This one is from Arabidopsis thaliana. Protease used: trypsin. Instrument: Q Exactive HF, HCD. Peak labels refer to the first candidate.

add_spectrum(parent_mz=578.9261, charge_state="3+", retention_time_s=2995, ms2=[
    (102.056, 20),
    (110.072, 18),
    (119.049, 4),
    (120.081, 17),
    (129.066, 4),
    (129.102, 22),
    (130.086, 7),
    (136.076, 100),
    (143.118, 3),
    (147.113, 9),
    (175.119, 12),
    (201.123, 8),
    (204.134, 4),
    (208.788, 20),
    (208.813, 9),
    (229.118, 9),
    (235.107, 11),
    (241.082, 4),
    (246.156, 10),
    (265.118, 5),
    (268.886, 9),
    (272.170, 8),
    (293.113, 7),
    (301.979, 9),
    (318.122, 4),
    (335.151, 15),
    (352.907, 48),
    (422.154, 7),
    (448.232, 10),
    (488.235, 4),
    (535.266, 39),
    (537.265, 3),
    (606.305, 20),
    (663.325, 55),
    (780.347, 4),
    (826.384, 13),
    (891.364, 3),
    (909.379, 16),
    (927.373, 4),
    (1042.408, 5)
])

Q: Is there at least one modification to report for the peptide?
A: Yes: carbamidomethylation on C13.

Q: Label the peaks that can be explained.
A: 175.12 (y1) | 335.15 (y2) | 448.23 (y3) | 535.27 (y4) | 606.31 (y5) | 663.33 (y6) | 826.38 (y7) | 488.24 (b4) | 780.35 (b6) | 909.38 (b7) | 318.12 (y2-NH3) | 891.36 (b7-H2O) | 129.07 (internal GA) | 201.12 (internal SI) | 265.12 (internal EY-CO) | 293.11 (internal EY) | 422.15 (internal EEY) | 102.06 (E immonium) | 136.08 (Y immonium)

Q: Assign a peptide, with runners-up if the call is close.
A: TKEEYEEYGASIC(cam)R - very high

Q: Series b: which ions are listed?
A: b4, b6 and b7.

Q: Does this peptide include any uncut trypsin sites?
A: It contains 1, located after K2.

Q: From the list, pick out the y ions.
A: y1, y2, y3, y4, y5, y6 and y7.

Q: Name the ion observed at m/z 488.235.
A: m/z 488.235, ion b4, the first 4 residues (TKEE), charge 1+.